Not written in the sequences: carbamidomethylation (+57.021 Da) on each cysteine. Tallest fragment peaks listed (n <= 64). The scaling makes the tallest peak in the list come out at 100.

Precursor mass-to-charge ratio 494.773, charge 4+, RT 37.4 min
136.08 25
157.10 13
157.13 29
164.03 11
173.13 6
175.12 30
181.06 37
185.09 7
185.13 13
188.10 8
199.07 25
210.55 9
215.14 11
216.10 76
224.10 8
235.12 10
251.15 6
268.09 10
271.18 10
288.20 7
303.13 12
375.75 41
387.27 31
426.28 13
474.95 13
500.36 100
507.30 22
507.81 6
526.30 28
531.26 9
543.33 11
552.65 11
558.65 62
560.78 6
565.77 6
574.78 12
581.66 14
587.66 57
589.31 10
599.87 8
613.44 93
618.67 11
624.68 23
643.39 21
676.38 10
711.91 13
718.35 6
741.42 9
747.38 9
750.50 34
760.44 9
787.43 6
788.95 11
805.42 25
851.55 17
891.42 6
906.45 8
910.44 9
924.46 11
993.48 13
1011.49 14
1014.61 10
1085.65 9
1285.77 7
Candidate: SQSPGPHSLAYTHLIVIR
Confidence: 99%
Other possibilities: none
Modified residues: none
Formula: C89H142N26O25
Intensity explained: 74%
Bond coverage: 16 of 17
Taxon: Cupriavidus necator
Measured neutral mass: 1975.063 Da
Residues whose order the peaks leave open: S1-Q2
What each peak is: 136.08 is imm(Y) | 157.10 is internal-SP-CO | 157.13 is internal-LA-CO | 175.12 is y1+ | 185.09 is internal-SP | 185.13 is internal-LA | 188.10 is a2+ | 199.07 is b2-NH3+ | 216.10 is b2+ | 235.12 is internal-PH | 251.15 is internal-HL | 271.18 is y2-NH3+ | 288.20 is y2+ | 303.13 is b3+ | 375.75 is y6++ | 387.27 is y3+ | 426.28 is y7++ | 474.95 is y12+++ | 500.36 is y4+ | 507.30 is y13+++ | 507.81 is y8++ | 526.30 is y14+++ | 543.33 is y9++ | 558.65 is y15+++ | 587.66 is y16+++ | 589.31 is internal-PGPHSL | 599.87 is y10++ | 613.44 is y5+ | 643.39 is y11++ | 711.91 is y12++ | 750.50 is y6+ | 760.44 is y13++ | 788.95 is y14++ | 851.55 is y7+ | 1014.61 is y8+ | 1085.65 is y9+ | 1285.77 is y11+

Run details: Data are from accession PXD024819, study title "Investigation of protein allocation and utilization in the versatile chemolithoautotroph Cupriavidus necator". The sample was prepared from Cupriavidus necator H16. Digestion enzyme: trypsin. Fragmentation: HCD; instrument: Q Exactive HF.